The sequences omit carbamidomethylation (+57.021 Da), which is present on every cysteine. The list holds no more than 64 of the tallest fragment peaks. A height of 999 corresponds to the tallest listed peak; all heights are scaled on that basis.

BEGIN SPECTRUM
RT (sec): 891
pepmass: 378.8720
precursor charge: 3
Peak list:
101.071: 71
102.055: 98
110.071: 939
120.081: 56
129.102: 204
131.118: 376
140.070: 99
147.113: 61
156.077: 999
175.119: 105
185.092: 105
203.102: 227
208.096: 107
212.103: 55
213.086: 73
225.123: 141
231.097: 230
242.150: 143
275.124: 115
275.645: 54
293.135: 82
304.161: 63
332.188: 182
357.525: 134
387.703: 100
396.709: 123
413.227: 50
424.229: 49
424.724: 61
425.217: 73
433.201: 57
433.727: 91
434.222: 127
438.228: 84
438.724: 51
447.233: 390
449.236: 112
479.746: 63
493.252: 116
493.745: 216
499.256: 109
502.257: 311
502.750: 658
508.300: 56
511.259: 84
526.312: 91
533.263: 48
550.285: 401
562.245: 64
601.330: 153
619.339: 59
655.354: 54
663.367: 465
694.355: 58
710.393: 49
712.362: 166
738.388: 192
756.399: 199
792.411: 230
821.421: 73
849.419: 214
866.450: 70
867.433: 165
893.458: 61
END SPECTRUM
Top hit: LQTELTRHH
Reliability: secure
Theoretical neutral mass: 1133.5942 Da
Intensity explained: 63%
Bonds covered: 8 of 8
Neutral mass: 1133.594 Da
Termini: one end was not made by the enzyme
Peaks accounted for:
101.071  Q immonium
102.055  E immonium
110.071  H immonium
156.077  y1
203.102  internal-TE-CO
213.086  internal-TE-H2O
225.123  y3++
231.097  internal-TE
242.150  b2
275.124  y2-H2O
275.645  y4++
293.135  y2
332.188  y5++
387.703  y6-H2O++
396.709  y6++
413.227  b7-NH3++
438.228  y7-H2O++
438.724  y7-NH3++
447.233  y7++
449.236  y3
502.257  y8-H2O++
502.750  y8-NH3++
508.300  internal-LTRH
511.259  y8++
533.263  y4-NH3
550.285  y4
663.367  y5
792.411  y6
893.458  y7

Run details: Recorded for this sample: run type: standard; material: synthetic tryptic peptide pool. Fragmentation was carried out by HCD, with Orbitrap Fusion ETD as the instrument. These are synthetic peptides, not a digest.